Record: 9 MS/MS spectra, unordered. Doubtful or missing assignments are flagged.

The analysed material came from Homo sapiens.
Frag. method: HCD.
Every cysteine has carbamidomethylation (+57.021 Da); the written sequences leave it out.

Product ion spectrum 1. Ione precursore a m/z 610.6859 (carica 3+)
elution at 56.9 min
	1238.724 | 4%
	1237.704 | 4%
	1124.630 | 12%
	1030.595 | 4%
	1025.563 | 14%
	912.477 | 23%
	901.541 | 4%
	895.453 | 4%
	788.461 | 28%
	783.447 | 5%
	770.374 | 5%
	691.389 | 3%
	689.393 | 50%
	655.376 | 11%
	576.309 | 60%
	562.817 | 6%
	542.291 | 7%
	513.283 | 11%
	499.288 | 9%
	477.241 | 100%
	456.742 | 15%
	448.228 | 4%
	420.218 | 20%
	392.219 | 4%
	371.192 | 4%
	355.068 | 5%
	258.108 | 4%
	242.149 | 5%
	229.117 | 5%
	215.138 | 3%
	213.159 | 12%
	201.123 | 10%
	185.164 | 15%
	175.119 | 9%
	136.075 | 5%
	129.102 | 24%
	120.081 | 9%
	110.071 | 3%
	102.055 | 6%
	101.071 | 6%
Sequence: LKKSDIDEIVLVGGSTR
P(correct): 90%
Could also be: none found
Explained peaks:
ion	m/z
imm. E	102.06
y1	175.12
internal IV-CO	185.16
internal DI-CO	201.12
internal IV	213.16
internal DI	229.12
b7-NH3 2+	392.22
y4	420.22
y5	477.24
b9-NH3 2+	513.28
b10-NH3 2+	562.82
y6	576.31
y7	689.39
y8	788.46
y9	901.54
y10	1030.60
b11-NH3	1237.70

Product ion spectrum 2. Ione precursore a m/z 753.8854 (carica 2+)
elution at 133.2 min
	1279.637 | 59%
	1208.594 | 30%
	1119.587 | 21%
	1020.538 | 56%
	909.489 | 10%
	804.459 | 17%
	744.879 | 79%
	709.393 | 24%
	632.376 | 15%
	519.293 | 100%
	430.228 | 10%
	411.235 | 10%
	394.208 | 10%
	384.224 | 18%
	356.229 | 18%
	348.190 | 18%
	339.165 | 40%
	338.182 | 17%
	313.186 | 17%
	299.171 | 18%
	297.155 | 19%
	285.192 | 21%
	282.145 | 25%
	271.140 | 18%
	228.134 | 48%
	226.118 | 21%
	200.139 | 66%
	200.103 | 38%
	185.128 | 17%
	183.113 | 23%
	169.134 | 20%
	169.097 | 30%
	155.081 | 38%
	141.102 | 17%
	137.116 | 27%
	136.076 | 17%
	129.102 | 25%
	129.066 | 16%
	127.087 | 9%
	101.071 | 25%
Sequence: QVAGMSETALPGAFK
P(correct): 90%
Could also be: none found
Explained peaks:
ion	m/z
a1	101.07
internal PG-CO	127.09
internal AG	129.07
y1-H2O	129.10
internal PG	155.08
internal AL	185.13
a2	200.14
internal PGA	226.12
b2	228.13
b3-NH3	282.15
b3	299.17
b4-H2O	338.18
b4-NH3	339.17
y3-NH3	348.19
y5	519.29
y6	632.38
precursor-H2O 2+	744.88
y8	804.46
y10	1020.54
y12	1208.59
y13	1279.64

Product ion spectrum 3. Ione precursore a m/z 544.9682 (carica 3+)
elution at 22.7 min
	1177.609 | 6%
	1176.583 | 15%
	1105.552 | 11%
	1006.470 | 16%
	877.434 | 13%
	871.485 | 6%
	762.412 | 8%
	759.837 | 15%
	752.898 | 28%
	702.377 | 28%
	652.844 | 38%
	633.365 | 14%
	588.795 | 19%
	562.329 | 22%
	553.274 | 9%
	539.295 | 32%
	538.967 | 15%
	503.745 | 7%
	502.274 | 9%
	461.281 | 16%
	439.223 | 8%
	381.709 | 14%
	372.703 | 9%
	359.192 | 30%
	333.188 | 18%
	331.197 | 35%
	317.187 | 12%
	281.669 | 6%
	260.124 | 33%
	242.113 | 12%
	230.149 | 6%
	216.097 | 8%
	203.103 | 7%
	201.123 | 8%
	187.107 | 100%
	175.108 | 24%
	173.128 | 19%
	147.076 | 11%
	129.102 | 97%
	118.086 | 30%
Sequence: KTVKAVEDEATKGTR
P(correct): 99%
Could also be: none found
Explained peaks:
ion	m/z
internal TV-CO	173.13
internal TV	201.12
b2	230.15
y5 2+	281.67
y6 2+	317.19
y3	333.19
y7-H2O 2+	372.70
y7 2+	381.71
y8 2+	439.22
y4	461.28
y9 2+	503.75
precursor-H2O 3+	538.97
precursor-NH3 3+	539.30
y10 2+	553.27
y5	562.33
y11 2+	588.80
y6	633.37
y12 2+	652.84
y13 2+	702.38
y14 2+	752.90
y7	762.41
b8	871.49
y8	877.43
y9	1006.47
y10	1105.55
y11	1176.58

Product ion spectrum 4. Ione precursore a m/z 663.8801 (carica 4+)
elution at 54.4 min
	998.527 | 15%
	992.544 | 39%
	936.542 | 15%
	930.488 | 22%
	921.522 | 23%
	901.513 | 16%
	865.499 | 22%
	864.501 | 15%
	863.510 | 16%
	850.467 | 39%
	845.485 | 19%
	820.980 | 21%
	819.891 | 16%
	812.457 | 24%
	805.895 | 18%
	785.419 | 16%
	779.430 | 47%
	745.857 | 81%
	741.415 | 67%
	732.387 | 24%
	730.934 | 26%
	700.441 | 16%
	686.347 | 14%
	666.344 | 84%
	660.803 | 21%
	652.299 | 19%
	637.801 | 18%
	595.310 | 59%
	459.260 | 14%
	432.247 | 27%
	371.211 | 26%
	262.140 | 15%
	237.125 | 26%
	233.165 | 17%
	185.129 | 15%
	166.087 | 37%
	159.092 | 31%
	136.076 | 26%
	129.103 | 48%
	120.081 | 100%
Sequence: GVIAGLNVLRIINEPTAAAIAYGLDK
P(correct): 90%
Could also be: none found
Explained peaks:
ion	m/z
a2	129.10
imm. Y	136.08
y2	262.14
y4	432.25
y5	595.31
y6	666.34
y7	779.43
y8	850.47
y10	992.54

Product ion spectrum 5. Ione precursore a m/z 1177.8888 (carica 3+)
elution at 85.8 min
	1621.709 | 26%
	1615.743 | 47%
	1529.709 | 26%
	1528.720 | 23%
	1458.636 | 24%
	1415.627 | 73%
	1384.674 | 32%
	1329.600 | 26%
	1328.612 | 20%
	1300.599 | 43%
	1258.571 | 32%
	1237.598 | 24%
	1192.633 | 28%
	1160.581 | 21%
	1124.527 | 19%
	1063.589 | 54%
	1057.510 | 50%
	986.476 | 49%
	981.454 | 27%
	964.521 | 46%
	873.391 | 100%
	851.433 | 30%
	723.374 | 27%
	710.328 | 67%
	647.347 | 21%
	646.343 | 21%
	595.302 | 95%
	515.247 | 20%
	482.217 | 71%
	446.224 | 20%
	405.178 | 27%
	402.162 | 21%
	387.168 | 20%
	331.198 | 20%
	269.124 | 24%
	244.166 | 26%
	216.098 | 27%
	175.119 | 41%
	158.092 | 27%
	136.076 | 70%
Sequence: NATLSVHQLVENTDETYSIDNEALYDICFR selected as M+1
P(correct): 85%
Could also be: none found
Explained peaks:
ion	m/z
imm. Y	136.08
a2	158.09
y1	175.12
internal NT	216.10
b3-H2O	269.12
y3	482.22
y4	595.30
y5	710.33
b7	723.37
b8	851.43
y6	873.39
b9	964.52
y7	986.48
y8	1057.51
b10	1063.59
b11	1192.63
y10	1300.60
y11	1415.63
y12	1528.72
y13	1615.74

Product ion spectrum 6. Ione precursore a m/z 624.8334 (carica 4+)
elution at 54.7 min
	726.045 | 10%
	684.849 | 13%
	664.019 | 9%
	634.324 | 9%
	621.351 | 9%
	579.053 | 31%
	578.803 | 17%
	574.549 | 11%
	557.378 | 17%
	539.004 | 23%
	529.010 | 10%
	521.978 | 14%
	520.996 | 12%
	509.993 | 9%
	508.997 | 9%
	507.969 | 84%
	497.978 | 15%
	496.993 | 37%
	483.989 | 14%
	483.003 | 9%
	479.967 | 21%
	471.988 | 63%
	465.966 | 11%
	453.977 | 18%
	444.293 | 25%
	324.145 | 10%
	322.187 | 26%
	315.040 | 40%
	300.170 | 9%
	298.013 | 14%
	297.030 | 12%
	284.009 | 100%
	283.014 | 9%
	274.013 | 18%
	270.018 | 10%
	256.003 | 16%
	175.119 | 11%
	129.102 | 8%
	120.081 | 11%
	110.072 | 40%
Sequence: ALHWLVLGTHTSDEQNHLVVAR
P(correct): 90%
Could also be: none found
Explained peaks:
ion	m/z
imm. H	110.07
y1	175.12
b3	322.19
y4	444.29
y5	557.38
y20 4+	578.80
y20 4+ 13C	579.05
b5	621.35
y11 2+	634.32
y12 2+	684.85

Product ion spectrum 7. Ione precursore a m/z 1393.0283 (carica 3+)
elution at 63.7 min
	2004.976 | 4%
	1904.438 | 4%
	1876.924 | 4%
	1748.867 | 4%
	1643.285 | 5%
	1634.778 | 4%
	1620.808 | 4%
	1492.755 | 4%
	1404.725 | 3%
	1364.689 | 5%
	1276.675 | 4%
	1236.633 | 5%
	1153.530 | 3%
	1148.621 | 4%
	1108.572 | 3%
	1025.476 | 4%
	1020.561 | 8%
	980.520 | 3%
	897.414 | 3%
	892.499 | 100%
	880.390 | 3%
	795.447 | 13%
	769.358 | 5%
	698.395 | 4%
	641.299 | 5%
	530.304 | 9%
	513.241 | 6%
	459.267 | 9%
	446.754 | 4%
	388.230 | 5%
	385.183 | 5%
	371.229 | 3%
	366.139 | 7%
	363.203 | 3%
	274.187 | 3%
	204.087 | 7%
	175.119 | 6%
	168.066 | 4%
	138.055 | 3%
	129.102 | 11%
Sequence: LKPQQQQQ[+0.9840]QQQQQQQQQQQQQQQQQQPPPAAANVR
P(correct): 20%
Could also be: LKPQQQQ[+0.9840]QQQQQQQQQQQQQQQQQQQPPPAAANVR (20%); LKPQQQ[+0.9840]QQQQQQQQQQQQQQQQQQQQPPPAAANVR (20%); LKPQQ[+0.9840]QQQQQQQQQQQQQQQQQQQQQPPPAAANVR (20%)
Localization is not certain.
Explained peaks, taking the likeliest candidate:
ion	m/z
y1	175.12
y2	274.19
internal PPPA	363.20
internal QQQ	385.18
y3	388.23
y9 2+	446.75
y4	459.27
internal QQQQ	513.24
y5	530.30
y7	698.40
y8	795.45
y9	892.50
b8	980.52
y10	1020.56
b9	1108.57
y11	1148.62
b10	1236.63
y12	1276.68
b11	1364.69
y13	1404.73
b12	1492.76
b13	1620.81
b26-NH3 2+	1634.78
b26 2+	1643.29
b14	1748.87
b15	1876.92
b16	2004.98

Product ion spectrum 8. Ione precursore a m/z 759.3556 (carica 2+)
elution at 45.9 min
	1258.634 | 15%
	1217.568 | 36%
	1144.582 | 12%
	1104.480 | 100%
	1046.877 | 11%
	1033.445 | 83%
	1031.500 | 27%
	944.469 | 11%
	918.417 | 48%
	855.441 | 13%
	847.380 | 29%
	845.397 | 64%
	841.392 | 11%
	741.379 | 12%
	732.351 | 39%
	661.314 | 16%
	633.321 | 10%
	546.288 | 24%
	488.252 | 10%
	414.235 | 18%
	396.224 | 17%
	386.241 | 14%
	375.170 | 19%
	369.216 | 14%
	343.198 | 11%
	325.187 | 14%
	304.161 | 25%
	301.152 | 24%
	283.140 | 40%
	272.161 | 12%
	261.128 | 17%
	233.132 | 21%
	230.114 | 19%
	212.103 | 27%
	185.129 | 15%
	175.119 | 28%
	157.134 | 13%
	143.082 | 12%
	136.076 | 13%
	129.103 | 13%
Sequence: AASALADADADLEER
P(correct): 99%
Could also be: none found
Explained peaks:
ion	m/z
b2	143.08
internal AL-CO	157.13
y1	175.12
internal AL	185.13
b3-H2O	212.10
b3	230.11
internal SAL	272.16
b4-H2O	283.14
b4	301.15
y2	304.16
internal ASAL	343.20
a5	386.24
b5-H2O	396.22
b5	414.24
y4	546.29
y5	661.31
y6	732.35
y7	847.38
y8	918.42
y9	1033.45
y10	1104.48
y11	1217.57

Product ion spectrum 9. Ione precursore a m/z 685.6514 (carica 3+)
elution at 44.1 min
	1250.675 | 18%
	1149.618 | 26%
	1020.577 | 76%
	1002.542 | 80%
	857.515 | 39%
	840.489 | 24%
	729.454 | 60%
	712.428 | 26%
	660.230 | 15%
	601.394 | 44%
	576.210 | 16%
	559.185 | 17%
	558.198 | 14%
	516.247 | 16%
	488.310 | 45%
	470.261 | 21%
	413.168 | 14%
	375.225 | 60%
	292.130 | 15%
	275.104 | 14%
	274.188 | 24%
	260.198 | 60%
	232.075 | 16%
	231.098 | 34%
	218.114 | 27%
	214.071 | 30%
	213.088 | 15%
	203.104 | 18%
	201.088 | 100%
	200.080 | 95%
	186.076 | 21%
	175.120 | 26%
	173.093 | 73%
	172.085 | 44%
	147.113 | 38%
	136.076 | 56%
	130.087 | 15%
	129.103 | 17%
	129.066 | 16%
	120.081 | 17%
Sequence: [+43.0058]-ETECQNTEYQQLLDIK
P(correct): 99%
Could also be: none found
Explained peaks:
ion	m/z
y1-H2O	129.10
y1-NH3	130.09
imm. Y	136.08
y1	147.11
internal TE-CO	203.10
internal TE-H2O	213.09
internal TE	231.10
y2	260.20
internal YQ	292.13
y3	375.23
internal QLLD	470.26
y4	488.31
y5	601.39
y6-NH3	712.43
y6	729.45
y7-NH3	840.49
y7	857.52
y8	1020.58
y9	1149.62
y10	1250.68